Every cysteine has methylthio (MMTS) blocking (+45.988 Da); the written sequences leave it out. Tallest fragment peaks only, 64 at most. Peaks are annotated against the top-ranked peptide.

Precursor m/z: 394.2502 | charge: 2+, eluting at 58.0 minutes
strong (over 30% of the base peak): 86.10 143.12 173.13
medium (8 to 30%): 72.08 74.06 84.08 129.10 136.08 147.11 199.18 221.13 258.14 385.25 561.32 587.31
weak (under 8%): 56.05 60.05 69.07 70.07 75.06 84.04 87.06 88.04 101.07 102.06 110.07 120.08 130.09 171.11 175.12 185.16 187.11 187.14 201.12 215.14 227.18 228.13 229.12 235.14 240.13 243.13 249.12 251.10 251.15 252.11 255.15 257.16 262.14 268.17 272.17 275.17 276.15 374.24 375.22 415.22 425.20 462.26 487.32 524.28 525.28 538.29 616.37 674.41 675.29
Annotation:
60.05  imm. S
72.08  imm. V
84.04  imm. E-H2O
84.08  imm. K-NH3
86.10  imm. L/I
102.06  imm. E
129.10  y1-H2O
130.09  y1-NH3
147.11  y1
199.18  a2
227.18  b2
258.14  y2-H2O
276.15  y2
375.22  y3
415.22  int(VSVE)
462.26  y4
561.32  y5
674.41  y6
First choice: IIVSVEK, 99%
Elemental formula: C36H66N8O11
Theoretical neutral mass: 786.4851 Da
Species: Saccharomyces cerevisiae
Measured neutral mass: 786.486 Da

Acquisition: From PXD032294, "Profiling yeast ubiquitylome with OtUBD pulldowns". The sample under study is from Saccharomyces cerevisiae. The sample: material: whole cell lysate, affinity pulldown eluate; medium: YPD; time: mid-exponential phase. The peptides come from proteins digested with trypsin. Acquired on Q Exactive.